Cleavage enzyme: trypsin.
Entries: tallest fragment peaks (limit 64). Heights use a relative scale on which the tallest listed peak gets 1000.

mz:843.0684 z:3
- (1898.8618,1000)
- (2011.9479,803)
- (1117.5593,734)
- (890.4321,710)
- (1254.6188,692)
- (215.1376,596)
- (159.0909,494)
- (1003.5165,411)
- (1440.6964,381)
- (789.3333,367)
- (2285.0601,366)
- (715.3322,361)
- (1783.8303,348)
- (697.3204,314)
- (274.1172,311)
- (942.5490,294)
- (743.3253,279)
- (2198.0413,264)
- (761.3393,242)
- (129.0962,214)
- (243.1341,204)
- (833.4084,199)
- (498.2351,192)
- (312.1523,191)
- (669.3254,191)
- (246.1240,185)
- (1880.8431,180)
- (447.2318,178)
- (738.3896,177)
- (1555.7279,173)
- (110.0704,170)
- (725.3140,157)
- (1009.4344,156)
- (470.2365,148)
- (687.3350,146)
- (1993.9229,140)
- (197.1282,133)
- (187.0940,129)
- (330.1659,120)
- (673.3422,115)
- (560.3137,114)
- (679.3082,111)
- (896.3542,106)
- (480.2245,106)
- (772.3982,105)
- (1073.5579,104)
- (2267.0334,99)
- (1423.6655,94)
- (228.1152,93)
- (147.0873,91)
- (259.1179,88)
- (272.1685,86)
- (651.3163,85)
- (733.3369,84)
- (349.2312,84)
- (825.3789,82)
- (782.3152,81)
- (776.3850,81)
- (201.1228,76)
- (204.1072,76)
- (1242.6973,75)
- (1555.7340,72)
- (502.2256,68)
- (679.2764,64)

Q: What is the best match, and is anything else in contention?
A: ELSWIDVEDWHNLGGSEIGTNR
Estimated confidence: 99%

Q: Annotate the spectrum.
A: 110.0704 = imm H; 159.0909 = imm W; 187.0940 = y3-NH3++; 201.1228 = internal-LS; 215.1376 = a2; 243.1341 = b2; 246.1240 = internal-SW-CO; 274.1172 = internal-SW; 312.1523 = b3-H2O; 330.1659 = b3; 447.2318 = y4; 498.2351 = b4-H2O; 502.2256 = internal-SWID; 560.3137 = y5; 776.3850 = y7; 833.4084 = y8; 890.4321 = y9; 1003.5165 = y10; 1117.5593 = y11; 1254.6188 = y12; 1423.6655 = y13-NH3; 1440.6964 = y13; 1555.7279 = y14; 1783.8303 = y16; 1880.8431 = y17-H2O; 1898.8618 = y17; 1993.9229 = y18-H2O; 2011.9479 = y18; 2198.0413 = y19; 2267.0334 = y20-H2O; 2285.0601 = y20

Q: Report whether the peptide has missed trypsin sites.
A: It has none.

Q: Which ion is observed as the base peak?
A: What appears at m/z 1898.8618 is y17, namely the last 17 residues (DVEDWHNLGGSEIGTNR), charge 1+.

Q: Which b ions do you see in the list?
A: b2 and b3.